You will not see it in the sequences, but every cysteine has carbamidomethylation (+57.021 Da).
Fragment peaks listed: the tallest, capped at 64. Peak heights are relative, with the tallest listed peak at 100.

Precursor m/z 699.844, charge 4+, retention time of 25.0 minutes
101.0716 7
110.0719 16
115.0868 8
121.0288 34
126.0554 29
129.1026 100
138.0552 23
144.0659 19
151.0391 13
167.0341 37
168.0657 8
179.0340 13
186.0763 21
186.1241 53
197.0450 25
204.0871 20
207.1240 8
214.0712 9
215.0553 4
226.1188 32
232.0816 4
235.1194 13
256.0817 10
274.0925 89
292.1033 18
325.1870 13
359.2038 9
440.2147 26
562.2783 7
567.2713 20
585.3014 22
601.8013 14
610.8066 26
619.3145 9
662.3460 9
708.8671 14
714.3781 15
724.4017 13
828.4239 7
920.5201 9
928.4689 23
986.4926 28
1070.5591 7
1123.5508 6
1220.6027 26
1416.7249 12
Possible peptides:
  VGKPQVDPVPHGTGSVPESPR with O-linked sugar of composition HexNAc1Hex1NeuAc1 (+656.228 Da) (unlocalised) (probable)
Peak labels: a2 at 129.1026, oxonium NeuAc-H2O at 274.0925, GK internal at 186.1241, PQ internal at 226.1188, y10 at 986.4926, y12^2 at 610.8066, y12 at 1220.6027, PQVD internal at 440.2147, y18^2 at 928.4689, oxonium HexNAc fragment at 138.0552, y5 at 585.3014, oxonium HexNAc-H2O at 186.0763, oxonium HexNAc at 204.0871, oxonium HexNAc fragment at 144.0659, oxonium NeuAc at 292.1033, imm(H) at 110.0719, y14^2 at 708.8671, y12-H2O^2 at 601.8013, PQV internal at 325.1870, PH internal at 235.1194, b7 at 724.4017, y14 at 1416.7249, y3 at 359.2038, y18^3 at 619.3145, b9 at 920.5201, PH-CO internal at 207.1240, oxonium HexNAc-2H2O at 168.0657, y8 at 828.4239, imm(Q) at 101.0716, y11^2 at 562.2783, Y0^2 at 1070.5591, y11 at 1123.5508

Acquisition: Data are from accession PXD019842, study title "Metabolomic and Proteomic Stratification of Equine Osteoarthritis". Sample source (organism): Equus caballus. Experimental condition: material: synovial fluid; extract: native (no depletion). Digestion protease: trypsin. Instrument = Q Exactive.